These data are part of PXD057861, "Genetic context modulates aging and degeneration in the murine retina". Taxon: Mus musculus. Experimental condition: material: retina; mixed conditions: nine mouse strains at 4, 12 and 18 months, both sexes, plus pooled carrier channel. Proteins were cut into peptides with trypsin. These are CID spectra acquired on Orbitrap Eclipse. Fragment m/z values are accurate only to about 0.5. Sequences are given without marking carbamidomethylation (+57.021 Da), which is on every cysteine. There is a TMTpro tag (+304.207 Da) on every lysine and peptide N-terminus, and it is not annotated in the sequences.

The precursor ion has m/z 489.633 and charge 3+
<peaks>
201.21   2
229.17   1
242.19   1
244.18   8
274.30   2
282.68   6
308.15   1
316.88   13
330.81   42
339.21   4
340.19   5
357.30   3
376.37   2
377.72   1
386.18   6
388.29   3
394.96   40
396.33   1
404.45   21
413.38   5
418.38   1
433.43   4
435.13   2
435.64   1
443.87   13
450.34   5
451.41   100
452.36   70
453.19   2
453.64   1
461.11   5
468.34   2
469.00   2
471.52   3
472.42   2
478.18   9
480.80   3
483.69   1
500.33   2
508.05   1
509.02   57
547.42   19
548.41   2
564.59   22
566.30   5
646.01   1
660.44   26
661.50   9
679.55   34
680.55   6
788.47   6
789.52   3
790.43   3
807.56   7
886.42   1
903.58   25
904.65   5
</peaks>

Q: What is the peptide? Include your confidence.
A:
  QNLQDIK, probability 99%

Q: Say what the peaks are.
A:
- 330.81: b3++
- 394.96: b4++
- 404.45: y4++
- 451.41: y1+
- 461.11: y5++
- 509.02: b6++
- 547.42: b2+
- 548.41: b2+ 13C
- 564.59: y2+
- 660.44: b3+
- 679.55: y3+
- 680.55: y3+ 13C
- 788.47: b4+
- 807.56: y4+
- 903.58: b5+
- 904.65: b5+ 13C

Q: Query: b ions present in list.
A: b2, b3, b4, b5 and b6.

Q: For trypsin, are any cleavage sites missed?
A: Zero.

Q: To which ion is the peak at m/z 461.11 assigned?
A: m/z 461.11 is assigned as y5++, that is, the last 5 residues (LQDIK), charge 2+.